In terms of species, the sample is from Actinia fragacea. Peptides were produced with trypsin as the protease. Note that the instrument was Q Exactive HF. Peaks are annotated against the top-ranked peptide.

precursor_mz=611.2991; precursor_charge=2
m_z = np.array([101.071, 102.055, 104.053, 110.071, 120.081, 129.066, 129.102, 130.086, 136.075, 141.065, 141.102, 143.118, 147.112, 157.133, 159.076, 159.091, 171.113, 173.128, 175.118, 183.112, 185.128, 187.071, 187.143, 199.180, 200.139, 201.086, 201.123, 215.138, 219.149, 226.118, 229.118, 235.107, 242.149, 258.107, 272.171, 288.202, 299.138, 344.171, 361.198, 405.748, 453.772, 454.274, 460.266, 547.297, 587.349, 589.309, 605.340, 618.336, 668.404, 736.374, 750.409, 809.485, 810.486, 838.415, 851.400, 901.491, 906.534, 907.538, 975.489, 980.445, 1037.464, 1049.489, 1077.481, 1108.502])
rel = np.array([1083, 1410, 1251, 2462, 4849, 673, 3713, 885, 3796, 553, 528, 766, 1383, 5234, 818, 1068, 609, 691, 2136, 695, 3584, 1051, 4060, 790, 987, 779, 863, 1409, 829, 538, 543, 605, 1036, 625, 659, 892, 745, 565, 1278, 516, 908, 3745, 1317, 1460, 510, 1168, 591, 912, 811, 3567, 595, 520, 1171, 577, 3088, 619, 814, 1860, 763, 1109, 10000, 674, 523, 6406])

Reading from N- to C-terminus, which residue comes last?
R, that is, arginine.

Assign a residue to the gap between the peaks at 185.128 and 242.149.
Measured gap 57.021 versus residue mass 57.021: a match to glycine (G).

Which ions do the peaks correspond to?
y1 at 175.118 | y2 at 361.198 | y3 at 460.266 | y4 at 589.309 | y5 at 736.374 | y6 at 851.400 | y7 at 980.445 | y8 at 1037.464 | y9 at 1108.502 | b2 at 185.128 | b3 at 242.149 | y2-NH3 at 344.171 | a2 at 157.133 | int(AG-CO) at 101.071 | int(AG) at 129.066 | int(GE-CO) at 159.076 | int(GE) at 187.071 | int(EV-CO) at 201.123 | int(EV) at 229.118 | int(AGE) at 258.107 | imm E at 102.055 | imm F at 120.081 | imm W at 159.091

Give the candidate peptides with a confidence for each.
IAGEDFEVWR
Estimated probability: 99%

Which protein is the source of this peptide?
LEM domain-containing protein 2 (LOC116297582, A0A6P8HZ84, Actinia tenebrosa), residues 499 to 508.

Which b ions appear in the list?
b2 and b3.

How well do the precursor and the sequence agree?
The error is +0.9 ppm, given a calculated m/z of 611.2986.